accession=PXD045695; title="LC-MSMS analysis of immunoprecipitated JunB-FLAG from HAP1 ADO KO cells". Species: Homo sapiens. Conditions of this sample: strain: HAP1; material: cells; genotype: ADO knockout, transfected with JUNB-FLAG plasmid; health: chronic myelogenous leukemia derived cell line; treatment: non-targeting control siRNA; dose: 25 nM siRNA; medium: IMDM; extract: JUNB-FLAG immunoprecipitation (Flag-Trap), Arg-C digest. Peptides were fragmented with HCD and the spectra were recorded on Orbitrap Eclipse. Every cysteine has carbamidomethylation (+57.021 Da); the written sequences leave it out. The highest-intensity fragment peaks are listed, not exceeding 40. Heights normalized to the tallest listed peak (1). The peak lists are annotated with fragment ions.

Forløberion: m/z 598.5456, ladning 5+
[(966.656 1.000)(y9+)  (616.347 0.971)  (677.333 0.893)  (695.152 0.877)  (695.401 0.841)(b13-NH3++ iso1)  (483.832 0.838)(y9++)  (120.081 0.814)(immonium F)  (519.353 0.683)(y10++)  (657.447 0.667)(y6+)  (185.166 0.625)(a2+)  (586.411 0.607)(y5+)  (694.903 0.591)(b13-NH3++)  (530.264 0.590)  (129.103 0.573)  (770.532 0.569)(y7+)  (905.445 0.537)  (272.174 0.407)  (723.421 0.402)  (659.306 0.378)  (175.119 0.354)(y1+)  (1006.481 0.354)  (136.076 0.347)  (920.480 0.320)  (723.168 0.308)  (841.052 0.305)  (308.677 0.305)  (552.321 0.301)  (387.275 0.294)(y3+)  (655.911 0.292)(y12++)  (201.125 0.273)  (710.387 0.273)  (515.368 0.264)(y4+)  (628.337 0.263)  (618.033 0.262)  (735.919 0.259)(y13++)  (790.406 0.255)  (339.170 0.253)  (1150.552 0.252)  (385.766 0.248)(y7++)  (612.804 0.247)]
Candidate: VLKEFHQAGKPIGLCCIAPVLAAKVLR
Confidence: high
Other candidates: nothing close
Modifications: only the fixed ones; Calculated monoisotopic mass: 2987.6929 Da; Mass error: -0.4 ppm; Explained intensity: 47%; Cleavages seen: 10 of 26; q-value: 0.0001; Organism: Homo sapiens; Residues the ladder does not order: V1-L14, C16-I17, P19-V20, V25-L26